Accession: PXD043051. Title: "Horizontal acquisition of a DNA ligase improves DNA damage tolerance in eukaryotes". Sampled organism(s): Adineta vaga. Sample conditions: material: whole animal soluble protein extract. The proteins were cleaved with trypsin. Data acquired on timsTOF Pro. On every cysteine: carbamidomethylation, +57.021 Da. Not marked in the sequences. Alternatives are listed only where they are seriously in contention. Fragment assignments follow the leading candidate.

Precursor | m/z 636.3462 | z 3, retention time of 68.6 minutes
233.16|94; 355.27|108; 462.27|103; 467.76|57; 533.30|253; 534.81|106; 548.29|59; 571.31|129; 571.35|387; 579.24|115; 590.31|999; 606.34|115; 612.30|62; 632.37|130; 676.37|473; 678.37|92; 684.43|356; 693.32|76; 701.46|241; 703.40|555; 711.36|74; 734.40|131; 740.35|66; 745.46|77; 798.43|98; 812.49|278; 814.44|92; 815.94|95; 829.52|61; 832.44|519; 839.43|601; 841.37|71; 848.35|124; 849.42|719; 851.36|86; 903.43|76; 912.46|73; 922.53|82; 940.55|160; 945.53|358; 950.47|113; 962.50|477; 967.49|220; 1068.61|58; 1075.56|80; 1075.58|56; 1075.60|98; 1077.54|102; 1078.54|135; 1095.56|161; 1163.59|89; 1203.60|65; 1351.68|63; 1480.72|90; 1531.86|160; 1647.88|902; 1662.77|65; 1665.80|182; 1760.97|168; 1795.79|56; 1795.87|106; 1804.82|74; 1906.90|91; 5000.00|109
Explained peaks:
676.37,y6
839.43,y7
967.49,y8
1095.56,y9
612.30,y10^2+
355.27,b3
571.35,b5
684.43,b6
812.49,b7
940.55,b8
1068.61,b9
534.81,b9^2+
950.47,y8-NH3
1077.54,y9-H2O
1078.54,y9-NH3
922.53,b8-H2O
462.27,b8-NH3^2+
Suggested sequence: KLLTDLQQQYGDMLIK
Confidence in the match: high, 90%
Close rivals: none
Mods: none
Elemental formula: C85H143N21O26S
Monoisotopic mass: 1906.0234 Da
Precursor mass error: -3.5 ppm
Backbone bonds with an ion: 7 of 15
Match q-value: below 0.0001
Residues whose order the peaks leave open: K1-L3, T4-D5, G11-K16